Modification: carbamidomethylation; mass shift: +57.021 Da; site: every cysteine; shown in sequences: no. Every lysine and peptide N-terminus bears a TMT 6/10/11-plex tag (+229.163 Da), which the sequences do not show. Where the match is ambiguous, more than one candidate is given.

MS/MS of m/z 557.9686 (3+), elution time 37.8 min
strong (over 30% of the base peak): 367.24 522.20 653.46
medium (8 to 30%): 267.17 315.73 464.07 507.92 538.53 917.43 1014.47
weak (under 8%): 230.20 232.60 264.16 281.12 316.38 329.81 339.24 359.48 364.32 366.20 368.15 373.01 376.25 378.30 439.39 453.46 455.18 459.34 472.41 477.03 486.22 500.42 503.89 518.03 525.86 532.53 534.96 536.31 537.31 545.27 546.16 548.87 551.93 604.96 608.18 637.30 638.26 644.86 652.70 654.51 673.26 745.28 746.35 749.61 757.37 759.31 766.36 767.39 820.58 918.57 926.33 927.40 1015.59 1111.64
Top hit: HPPPPPFQNQQR, probability 0.99
Mods: only the fixed ones; Chemical formula: C73[13C]4H115N22[15N]O19; Calculated monoisotopic mass: 1670.8844 Da; Precursor error: -0.3 ppm; Share of listed intensity explained: 53%; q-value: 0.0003; Species: Homo sapiens; Order taken from the database: P6-F7, N9-Q11
Fragment annotation: a1 (339.24) | b1 (367.24) | b1 M+1 (368.15) | y7++ (459.34) | b2 (464.07) | b7++ (500.42) | y8++ (507.92) | y4 (545.27) | y10++ (604.96) | y11++ (653.46) | y5 (673.26) | b11++ (749.61) | y7 (917.43) | y7 M+1 (918.57) | y8 (1014.47) | y8 M+1 (1015.59) | y9 (1111.64)

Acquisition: Material from Homo sapiens was analysed. The sample: material: bronchoalveolar lavage fluid supernatant; mixed groups: active TB pretreatment and end of treatment in one TMT set; extract: albumin and IgG depleted, C18 StageTip fractionated peptides; fraction: fraction 5. Digestion: trypsin. MS/MS on Orbitrap Fusion Lumos, fragmentation by CID. Expect fragment mass errors of up to 0.5 m/z.